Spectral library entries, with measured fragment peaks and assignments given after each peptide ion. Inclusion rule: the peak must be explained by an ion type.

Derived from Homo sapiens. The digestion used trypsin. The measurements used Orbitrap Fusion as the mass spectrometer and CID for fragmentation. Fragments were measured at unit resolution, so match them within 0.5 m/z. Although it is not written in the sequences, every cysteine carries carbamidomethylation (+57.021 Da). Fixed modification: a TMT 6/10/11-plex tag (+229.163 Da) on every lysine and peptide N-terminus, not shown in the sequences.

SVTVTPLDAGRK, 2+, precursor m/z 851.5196
• 376.20 ... 10% <y1>
• 388.18 ... 7% <a2>
• 416.19 ... 9% <b2>
• 517.28 ... 8% <b3>
• 598.36 ... 8% <b4-H2O>
• 616.31 ... 20% <b4>
• 643.44 ... 12% <y4-NH3>
• 660.41 ... 100% <y4>
• 717.32 ... 39% <b5>
• 842.75 ... 48% <prec-H2O^2+>
• 985.58 ... 35% <y7>
• 1042.53 ... 83% <b8>
• 1043.59 ... 7% <b8 isotope>
• 1086.65 ... 27% <y8>
• 1185.63 ... 12% <y9>
• 1286.69 ... 14% <y10>
• 1385.74 ... 9% <y11>
Match confidence: 0.99